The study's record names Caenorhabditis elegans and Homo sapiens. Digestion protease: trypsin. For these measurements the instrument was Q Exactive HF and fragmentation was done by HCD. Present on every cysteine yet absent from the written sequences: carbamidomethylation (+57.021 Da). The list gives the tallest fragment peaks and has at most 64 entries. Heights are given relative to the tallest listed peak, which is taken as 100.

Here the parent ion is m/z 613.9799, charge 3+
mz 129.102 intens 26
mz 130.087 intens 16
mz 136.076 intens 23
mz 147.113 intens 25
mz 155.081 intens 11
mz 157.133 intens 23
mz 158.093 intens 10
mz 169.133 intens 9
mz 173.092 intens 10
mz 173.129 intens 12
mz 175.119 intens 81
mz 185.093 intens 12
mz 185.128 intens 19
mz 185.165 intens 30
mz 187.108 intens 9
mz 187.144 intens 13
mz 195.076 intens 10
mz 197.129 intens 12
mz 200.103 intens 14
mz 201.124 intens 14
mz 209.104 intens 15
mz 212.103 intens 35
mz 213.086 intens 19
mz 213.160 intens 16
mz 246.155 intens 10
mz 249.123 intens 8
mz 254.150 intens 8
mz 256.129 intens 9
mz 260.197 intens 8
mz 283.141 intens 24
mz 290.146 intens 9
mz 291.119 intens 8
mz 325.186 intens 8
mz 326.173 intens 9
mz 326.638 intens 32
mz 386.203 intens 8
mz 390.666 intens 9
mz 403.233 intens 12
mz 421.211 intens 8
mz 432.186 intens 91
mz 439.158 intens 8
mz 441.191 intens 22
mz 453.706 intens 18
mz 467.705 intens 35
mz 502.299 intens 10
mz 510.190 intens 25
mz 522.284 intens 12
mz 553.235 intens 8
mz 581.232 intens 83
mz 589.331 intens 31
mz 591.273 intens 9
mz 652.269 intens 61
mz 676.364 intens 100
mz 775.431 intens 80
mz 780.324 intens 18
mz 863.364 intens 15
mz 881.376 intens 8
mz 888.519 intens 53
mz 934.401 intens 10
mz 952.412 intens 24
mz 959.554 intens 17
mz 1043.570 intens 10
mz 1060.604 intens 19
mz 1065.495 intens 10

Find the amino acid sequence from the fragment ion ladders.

Precursor record: m/z 613.9799 | charge 3+ | neutral mass 1838.918 Da.

Stepping through the y ions from the C-terminus, beginning from water plus a proton (19.018):
y1 175.119: +156.101 = R
y2 290.146: +115.027 = D
y3 403.233: +113.087 = L/I
y4 502.299: +99.066 = V
y5 589.331: +87.032 = S
y6 676.364: +87.033 = S
y7 775.431: +99.067 = V
y8 888.519: +113.088 = L/I
y9 959.554: +71.035 = A
y10 1060.604: +101.050 = T
How far from the last y ion to MH+? 779.32 = an unassigned stretch

b-ion series, N-terminus onward, starting at 1.007 (a proton):
b2 209.104: +208.097 = possibly A + H
b4 439.158: +230.054 = maybe D + D
b5 510.190: +71.032 = A
b6 581.232: +71.042 = A
b7 652.269: +71.037 = A
b8 780.324: +128.055 = Q
b9 881.376: +101.052 = T
b10 952.412: +71.036 = A
b11 1065.495: +113.083 = L/I

Together the steps give [208.097][230.054]AAAQTALVSSVLDR, with each open stretch written as its mass. I and L are not distinguished.

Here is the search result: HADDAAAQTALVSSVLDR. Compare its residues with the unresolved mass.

HA weighs 208.096, for the gap of 208.097.
DD weighs 230.054, for the gap of 230.054.
Peptide mass: 1838.912 Da (calculated).

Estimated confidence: 99%
Peak assignments: 155.081 TA-H2O internal, 157.133 AL-CO internal, 158.093 y1-NH3, 173.092 TA internal, 175.119 y1, 185.128 AL internal, 185.165 LV-CO internal, 187.108 VS internal, 200.103 AQ internal, 209.104 b2, 213.160 LV internal, 290.146 y2, 291.119 b6++, 326.638 b7++, 386.203 y3-NH3, 390.666 b8++, 403.233 y3, 432.186 b9-H2O++, 439.158 b4, 441.191 b9++, 467.705 b10-H2O++, 502.299 y4, 510.190 b5, 553.235 a6, 581.232 b6, 589.331 y5, 652.269 b7, 676.364 y6, 775.431 y7, 780.324 b8, 863.364 b9-H2O, 881.376 b9, 888.519 y8, 934.401 b10-H2O, 952.412 b10, 959.554 y9, 1043.570 y10-NH3, 1060.604 y10, 1065.495 b11